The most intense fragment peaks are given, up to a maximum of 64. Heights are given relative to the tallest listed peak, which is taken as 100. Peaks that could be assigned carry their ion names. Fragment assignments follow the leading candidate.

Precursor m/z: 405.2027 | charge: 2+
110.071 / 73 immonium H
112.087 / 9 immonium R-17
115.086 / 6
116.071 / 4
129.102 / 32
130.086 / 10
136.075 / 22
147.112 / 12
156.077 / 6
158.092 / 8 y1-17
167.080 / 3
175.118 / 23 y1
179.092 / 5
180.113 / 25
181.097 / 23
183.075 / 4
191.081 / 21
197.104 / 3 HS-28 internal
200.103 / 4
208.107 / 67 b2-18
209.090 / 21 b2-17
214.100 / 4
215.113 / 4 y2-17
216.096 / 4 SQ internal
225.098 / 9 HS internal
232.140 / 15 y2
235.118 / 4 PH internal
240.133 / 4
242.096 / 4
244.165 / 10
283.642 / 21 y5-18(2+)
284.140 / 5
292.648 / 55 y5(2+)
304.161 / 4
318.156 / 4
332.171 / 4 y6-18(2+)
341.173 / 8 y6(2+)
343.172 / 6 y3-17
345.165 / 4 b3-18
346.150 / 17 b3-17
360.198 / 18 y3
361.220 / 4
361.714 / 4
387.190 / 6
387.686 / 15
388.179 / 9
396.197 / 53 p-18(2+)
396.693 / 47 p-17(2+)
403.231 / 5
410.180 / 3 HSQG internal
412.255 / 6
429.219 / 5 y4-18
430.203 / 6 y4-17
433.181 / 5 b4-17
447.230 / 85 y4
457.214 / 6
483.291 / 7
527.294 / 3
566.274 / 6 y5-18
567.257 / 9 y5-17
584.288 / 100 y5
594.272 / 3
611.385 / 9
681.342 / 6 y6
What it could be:
  QPHSQGR (0.99)
Modifications: none
Formula: C32H52N14O11
Mass error: -3.9 ppm
Intensity explained: 71%
Backbone bonds with an ion: 6 of 6
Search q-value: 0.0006
Residues whose order the peaks leave open: none

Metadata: Proteins were cut into peptides with trypsin. Spectra were acquired by HCD fragmentation; the instrument was Orbitrap Exploris 480.